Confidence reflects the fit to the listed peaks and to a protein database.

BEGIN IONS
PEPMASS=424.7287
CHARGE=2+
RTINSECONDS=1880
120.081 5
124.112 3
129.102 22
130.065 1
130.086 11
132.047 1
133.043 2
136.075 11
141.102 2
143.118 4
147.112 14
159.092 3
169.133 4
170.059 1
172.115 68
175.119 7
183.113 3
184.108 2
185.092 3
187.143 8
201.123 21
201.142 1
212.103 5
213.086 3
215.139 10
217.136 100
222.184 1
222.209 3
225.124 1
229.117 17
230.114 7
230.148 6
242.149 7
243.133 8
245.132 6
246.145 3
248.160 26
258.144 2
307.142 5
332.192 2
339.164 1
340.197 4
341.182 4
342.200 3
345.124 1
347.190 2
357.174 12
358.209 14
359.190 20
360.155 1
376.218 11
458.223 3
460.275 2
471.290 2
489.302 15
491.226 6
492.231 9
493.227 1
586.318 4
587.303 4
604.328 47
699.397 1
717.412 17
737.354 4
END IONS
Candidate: MIDIQTK
Assignment confidence: 99%
Alternative assignments: n/a
Calculated monoisotopic mass: 847.4473 Da
Error: -5.3 ppm
Protein: 18S rRNA (guanine-N(7))-methyltransferase (Bud23, Q9CY21)
Residues: 32-38
Protein's organism: Mus musculus
Assignments:
m/z 217.136: a(2)
m/z 604.328: y(5)
m/z 248.160: y(2)
m/z 129.102: y(1)-H2O
m/z 201.123: int. ID-CO
m/z 359.190: y(3)-NH3
m/z 717.412: y(6)
m/z 229.117: int. ID
m/z 489.302: y(4)
m/z 358.209: y(3)-H2O
m/z 147.112: y(1)
m/z 357.174: int. DIQ
m/z 130.086: y(1)-NH3
m/z 376.218: y(3)
m/z 230.114: int. QT
m/z 242.149: int. IQ
m/z 245.132: b(2)
m/z 230.148: y(2)-H2O
m/z 212.103: int. QT-H2O
m/z 586.318: y(5)-H2O
m/z 587.303: y(5)-NH3
m/z 458.223: int. DIQT
m/z 342.200: int. IDI
m/z 471.290: y(4)-H2O
m/z 699.397: y(6)-H2O
m/z 360.155: b(3)

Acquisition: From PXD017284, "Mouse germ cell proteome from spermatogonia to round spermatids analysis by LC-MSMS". organism=Mus musculus. Protein digestion was performed with trypsin. Recorded with HCD fragmentation (instrument: Q Exactive HF).